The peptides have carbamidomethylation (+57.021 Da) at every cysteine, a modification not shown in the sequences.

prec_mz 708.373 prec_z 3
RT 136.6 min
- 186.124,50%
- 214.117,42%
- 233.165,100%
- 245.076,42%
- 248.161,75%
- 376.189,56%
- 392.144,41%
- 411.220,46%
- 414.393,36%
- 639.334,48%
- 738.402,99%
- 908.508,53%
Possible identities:
1. LFDELGVNVNNGLVDLYTK: 0.90
Elemental formula: C96H151N23O31 | Explained intensity: 95% | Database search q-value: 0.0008 | Organism: Cupriavidus metallidurans | Residues the ladder does not order: L1-D3, E4-N11, G12-L13, D15-L16, T18-K19
What each peak is:
- 186.124,50% [internal-VN-CO]
- 214.117,42% [internal-VN]
- 233.165,100% [a2]
- 245.076,42% [internal-DE]
- 248.161,75% [y2]
- 376.189,56% [b3]
- 392.144,41% [internal-FDE]
- 411.220,46% [y3]
- 414.393,36% [?]
- 639.334,48% [y5]
- 738.402,99% [y6]
- 908.508,53% [y8]

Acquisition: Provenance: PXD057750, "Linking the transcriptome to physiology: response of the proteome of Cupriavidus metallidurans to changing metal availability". The analysed material came from Cupriavidus metallidurans CH34. Sample conditions: medium: Tris-buffered mineral salt medium with sodium gluconate. The protease used was trypsin. MS/MS on Orbitrap Exploris 480, fragmentation by HCD.